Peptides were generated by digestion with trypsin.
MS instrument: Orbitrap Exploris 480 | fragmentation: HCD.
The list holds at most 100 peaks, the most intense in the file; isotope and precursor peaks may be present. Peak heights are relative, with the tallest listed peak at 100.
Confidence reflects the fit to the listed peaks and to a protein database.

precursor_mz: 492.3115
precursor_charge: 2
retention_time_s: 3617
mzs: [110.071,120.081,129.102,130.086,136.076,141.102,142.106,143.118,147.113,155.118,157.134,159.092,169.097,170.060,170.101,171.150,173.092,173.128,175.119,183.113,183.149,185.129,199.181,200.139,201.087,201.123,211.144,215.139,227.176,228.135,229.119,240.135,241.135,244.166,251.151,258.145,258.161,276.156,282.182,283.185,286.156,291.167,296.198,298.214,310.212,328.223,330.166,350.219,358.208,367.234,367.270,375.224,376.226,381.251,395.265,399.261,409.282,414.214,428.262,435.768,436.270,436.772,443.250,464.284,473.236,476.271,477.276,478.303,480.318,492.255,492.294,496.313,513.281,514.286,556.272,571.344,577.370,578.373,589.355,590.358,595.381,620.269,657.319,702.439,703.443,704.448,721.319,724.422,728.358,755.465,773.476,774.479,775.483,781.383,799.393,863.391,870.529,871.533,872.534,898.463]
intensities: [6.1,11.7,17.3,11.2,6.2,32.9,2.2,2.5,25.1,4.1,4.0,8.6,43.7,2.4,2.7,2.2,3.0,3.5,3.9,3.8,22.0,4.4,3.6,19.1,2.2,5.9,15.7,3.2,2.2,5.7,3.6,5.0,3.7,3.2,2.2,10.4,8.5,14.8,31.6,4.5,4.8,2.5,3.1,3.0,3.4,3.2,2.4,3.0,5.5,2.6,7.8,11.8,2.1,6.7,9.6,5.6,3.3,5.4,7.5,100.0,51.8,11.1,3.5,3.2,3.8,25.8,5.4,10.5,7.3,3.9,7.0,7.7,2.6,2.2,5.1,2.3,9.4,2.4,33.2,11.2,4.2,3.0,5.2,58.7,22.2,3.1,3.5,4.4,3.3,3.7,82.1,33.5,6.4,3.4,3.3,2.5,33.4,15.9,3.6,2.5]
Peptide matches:
1. LPALLTVEK, confident
Modifications: none
Calculated monoisotopic mass: 982.6063 Da
Mass error: +2.2 ppm
Intensity explained: 78%
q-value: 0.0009
Ions assigned: 435.768 y8²⁺, 773.476 y7, 702.439 y6, 436.270 y8²⁺ iso1, 169.097 int PA, 774.479 y7 iso1, 870.529 y8, 589.355 y5, 141.102 int PA-CO, 282.182 b3, 476.271 y4, 147.113 y1, 703.443 y6 iso1, 183.149 a2, 129.102 y1-H2O, 871.533 y8 iso1, 211.144 b2, 276.156 y2, 375.224 y3, 130.086 y1-NH3, 590.358 y5 iso1, 436.772 y8²⁺ iso2, 258.145 y2-H2O, 395.265 b4, 367.270 a4, 496.313 int PALLT, 775.483 y7 iso2, 201.123 int TV, 399.261 int ALLT, 477.276 y4 iso1, 283.185 b3 iso1, 185.129 int AL, 595.381 int PALLTV, 157.134 int AL-CO, 183.113 int TV-H2O, 755.465 y7-H2O, 229.119 int VE, 199.181 int LL-CO, 872.534 y8 iso2, 173.128 int TV-CO, 443.250 int LTVE, 310.212 int LLT-H2O, 328.223 int LLT, 215.139 int LT, 704.448 y6 iso2, 298.214 int ALL, 170.101 int PA iso1, 330.166 int TVE, 571.344 y5-H2O, 227.176 int LL, 142.106 int PA-CO iso1, 376.226 y3 iso1